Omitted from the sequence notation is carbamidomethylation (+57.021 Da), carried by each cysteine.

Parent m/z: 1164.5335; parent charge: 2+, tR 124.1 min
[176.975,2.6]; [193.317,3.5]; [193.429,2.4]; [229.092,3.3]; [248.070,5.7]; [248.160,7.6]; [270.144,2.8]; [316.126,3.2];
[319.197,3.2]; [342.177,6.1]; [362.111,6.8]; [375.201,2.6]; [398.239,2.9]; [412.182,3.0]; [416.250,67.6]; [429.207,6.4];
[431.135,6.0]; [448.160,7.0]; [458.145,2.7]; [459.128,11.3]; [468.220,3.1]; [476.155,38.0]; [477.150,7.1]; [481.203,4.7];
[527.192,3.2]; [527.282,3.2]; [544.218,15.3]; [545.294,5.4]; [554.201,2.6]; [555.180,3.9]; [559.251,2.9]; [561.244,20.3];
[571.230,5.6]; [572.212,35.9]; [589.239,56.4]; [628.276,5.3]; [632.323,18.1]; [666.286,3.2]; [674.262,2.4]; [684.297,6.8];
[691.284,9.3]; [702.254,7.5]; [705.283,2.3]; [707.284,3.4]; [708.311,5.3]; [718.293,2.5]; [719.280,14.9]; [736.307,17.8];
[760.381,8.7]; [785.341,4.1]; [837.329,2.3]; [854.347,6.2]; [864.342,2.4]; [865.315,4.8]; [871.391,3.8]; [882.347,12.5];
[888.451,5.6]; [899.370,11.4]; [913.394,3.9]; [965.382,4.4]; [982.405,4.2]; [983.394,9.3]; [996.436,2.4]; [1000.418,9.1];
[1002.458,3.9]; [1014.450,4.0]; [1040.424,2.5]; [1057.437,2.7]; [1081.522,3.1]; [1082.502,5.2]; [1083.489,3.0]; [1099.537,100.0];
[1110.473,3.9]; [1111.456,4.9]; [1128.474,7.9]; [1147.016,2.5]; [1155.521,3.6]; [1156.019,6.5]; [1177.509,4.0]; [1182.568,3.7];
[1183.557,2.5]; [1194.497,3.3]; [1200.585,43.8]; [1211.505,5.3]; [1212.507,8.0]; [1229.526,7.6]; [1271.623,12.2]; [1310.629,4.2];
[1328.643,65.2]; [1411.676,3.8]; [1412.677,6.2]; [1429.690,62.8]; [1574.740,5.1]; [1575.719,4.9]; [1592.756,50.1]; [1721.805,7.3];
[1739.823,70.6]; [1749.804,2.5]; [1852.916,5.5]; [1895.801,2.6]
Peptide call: CSNNIFYTGATPNQQSEPATK
How sure: secure
Modifications: only the fixed ones | Molecular formula: C98H150N28O36S | Monoisotopic mass: 2327.0488 Da | Backbone bonds with an ion: 16 of 20 | Precursor neutral mass: 2327.052 Da | Stretches of unproven order: C1-S2, P12-Q14, T20-K21
Identified fragments:
mz,ion
248.160,y2
319.197,y3
416.250,y4
545.294,y5
632.323,y6
760.381,y7
1099.537,y10
1200.585,y11
1271.623,y12
1328.643,y13
1429.690,y14
1592.756,y15
1739.823,y16
1852.916,y17
248.070,b2
362.111,b3
476.155,b4
589.239,b5
736.307,b6
899.370,b7
1000.418,b8
1057.437,b9
1128.474,b10
1229.526,b11
398.239,y4-H2O
527.282,y5-H2O
1081.522,y10-H2O
1082.502,y10-NH3
1182.568,y11-H2O
1183.557,y11-NH3
1310.629,y13-H2O
1411.676,y14-H2O
1574.740,y15-H2O
1575.719,y15-NH3
1721.805,y16-H2O
458.145,b4-H2O
459.128,b4-NH3
571.230,b5-H2O
572.212,b5-NH3
718.293,b6-H2O
719.280,b6-NH3
882.347,b7-NH3
982.405,b8-H2O
983.394,b8-NH3
1110.473,b10-H2O
1111.456,b10-NH3
1211.505,b11-H2O
1212.507,b11-NH3
1895.801,b17-NH3
448.160,a4
561.244,a5
708.311,a6
1155.521,parent-H2O++
1156.019,parent-NH3++
229.092,int NN
270.144,int ATP
316.126,int SNN
342.177,int NNI
375.201,int NIF
429.207,int SNNI
468.220,int PNQQ
684.297,int PNQQSE
1412.677,y14-H2O M+1

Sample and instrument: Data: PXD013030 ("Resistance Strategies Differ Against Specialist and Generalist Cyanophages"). Conditions of this sample: organism: Synechococcus; treatment: cyanophage infection. Proteins were cut into peptides with trypsin. For these measurements the instrument was Q Exactive and fragmentation was done by HCD.